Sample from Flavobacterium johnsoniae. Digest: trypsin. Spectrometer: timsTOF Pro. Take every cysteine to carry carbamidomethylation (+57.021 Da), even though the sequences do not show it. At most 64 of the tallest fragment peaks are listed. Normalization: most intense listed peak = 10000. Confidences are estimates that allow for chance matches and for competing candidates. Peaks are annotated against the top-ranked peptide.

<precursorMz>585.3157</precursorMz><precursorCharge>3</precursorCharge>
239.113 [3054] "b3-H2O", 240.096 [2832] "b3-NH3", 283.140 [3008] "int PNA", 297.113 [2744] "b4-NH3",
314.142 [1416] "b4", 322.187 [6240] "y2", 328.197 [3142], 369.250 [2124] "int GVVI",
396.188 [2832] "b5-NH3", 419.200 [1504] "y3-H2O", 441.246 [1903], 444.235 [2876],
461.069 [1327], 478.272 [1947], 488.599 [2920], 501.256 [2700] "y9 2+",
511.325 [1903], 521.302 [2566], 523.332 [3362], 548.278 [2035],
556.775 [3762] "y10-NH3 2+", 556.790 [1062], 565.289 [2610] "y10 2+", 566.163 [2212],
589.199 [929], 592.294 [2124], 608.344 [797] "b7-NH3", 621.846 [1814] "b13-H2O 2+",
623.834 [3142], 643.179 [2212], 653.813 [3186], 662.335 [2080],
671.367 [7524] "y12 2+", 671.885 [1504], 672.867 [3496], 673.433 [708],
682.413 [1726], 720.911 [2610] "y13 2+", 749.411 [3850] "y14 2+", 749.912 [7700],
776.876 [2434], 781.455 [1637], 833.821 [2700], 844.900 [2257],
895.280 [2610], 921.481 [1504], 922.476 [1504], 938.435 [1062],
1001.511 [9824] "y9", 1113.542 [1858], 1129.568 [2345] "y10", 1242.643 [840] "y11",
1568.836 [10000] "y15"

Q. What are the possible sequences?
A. NAAGVVIQPNAKPGDFR, high, 99%

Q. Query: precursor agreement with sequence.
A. Expected m/z 585.3163; deviation -1.1 ppm.

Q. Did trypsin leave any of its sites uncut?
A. Missed sites: 0.

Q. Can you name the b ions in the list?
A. b4.